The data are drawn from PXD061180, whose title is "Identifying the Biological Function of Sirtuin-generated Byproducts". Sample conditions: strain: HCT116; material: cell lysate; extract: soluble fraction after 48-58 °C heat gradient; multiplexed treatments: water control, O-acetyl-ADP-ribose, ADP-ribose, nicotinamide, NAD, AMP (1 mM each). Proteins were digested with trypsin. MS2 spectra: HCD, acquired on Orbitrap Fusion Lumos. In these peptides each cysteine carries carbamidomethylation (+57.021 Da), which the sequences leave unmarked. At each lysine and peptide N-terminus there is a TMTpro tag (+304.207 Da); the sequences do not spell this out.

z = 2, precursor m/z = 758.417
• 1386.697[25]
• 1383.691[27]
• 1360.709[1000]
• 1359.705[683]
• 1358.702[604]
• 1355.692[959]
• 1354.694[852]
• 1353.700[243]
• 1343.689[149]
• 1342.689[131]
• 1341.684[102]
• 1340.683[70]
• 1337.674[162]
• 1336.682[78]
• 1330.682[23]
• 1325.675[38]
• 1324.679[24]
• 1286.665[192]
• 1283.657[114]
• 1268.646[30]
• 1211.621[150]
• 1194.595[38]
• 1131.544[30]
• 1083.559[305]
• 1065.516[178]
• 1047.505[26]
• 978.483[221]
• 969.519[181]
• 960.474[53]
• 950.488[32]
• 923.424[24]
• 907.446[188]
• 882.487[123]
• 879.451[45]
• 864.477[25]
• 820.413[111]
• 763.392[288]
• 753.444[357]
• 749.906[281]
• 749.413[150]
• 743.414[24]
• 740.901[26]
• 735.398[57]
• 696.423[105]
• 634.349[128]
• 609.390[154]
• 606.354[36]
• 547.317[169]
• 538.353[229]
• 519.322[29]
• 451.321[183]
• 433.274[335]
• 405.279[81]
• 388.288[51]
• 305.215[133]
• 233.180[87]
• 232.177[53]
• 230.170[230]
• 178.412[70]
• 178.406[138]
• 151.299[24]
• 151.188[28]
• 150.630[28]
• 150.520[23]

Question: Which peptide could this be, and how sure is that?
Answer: {"QNSEGSASK": "99%"}

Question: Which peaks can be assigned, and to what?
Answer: {"y5": 753.444, "b1": 433.274, "y8": 1083.559, "b4": 763.392, "p-NH3^2+": 749.906, "y2": 538.353, "b7": 978.483, "b6": 907.446, "y1": 451.321, "y7": 969.519, "b8": 1065.516, "b2": 547.317, "y3": 609.390, "p-H2O^2+": 749.413, "intact tag": 305.215, "b3": 634.349, "y6": 882.487, "b5": 820.413, "y4": 696.423, "a1": 405.279, "a4": 735.398, "b7-H2O": 960.474, "a6": 879.451, "a3": 606.354, "a7": 950.488, "a2": 519.322, "b8-H2O": 1047.505, "y6-H2O": 864.477}

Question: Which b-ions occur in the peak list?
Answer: b1, b2, b3, b4, b5, b6, b7 and b8.

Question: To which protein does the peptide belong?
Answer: ERBB receptor feedback inhibitor 1 (ERRFI1, Q9UJM3), residues 367 to 375.

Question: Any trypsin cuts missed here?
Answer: None present.